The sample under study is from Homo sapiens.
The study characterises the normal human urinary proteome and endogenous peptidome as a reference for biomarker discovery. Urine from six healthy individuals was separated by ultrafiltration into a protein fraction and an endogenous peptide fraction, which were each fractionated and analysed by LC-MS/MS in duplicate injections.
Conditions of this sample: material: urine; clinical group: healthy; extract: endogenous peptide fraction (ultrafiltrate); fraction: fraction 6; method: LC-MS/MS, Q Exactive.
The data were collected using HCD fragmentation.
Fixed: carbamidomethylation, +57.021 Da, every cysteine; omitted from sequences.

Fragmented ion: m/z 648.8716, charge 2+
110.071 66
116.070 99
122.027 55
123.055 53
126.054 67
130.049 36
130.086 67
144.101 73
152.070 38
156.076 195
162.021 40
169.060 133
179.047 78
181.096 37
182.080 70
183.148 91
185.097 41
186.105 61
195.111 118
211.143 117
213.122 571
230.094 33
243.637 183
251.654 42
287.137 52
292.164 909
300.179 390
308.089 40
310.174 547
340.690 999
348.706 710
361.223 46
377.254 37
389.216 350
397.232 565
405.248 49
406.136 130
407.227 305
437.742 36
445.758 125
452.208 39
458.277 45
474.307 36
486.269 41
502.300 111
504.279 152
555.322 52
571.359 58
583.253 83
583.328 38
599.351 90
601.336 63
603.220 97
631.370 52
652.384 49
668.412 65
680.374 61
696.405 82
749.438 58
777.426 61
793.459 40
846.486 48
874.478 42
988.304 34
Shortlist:
1. LPPPPPPPPPPPP: 80%
2. PPPLPPPPPPPPP: 10%
More than one sequence is compatible with the scan.
Neutral mass: 1295.729 Da
Assigned peaks under the best match:
mz,ion
292.164,y3-18
213.122,y2
310.174,y3
389.216,y4-18
407.227,y4
504.279,y5
195.111,y2-18
211.143,b2
502.300,b5
116.070,y1
183.148,a2
599.351,b6
696.405,b7
668.412,a7
601.336,y6
571.359,a6
405.248,b4
486.269,int(PPPPP)
793.459,b8
377.254,a4
474.307,a5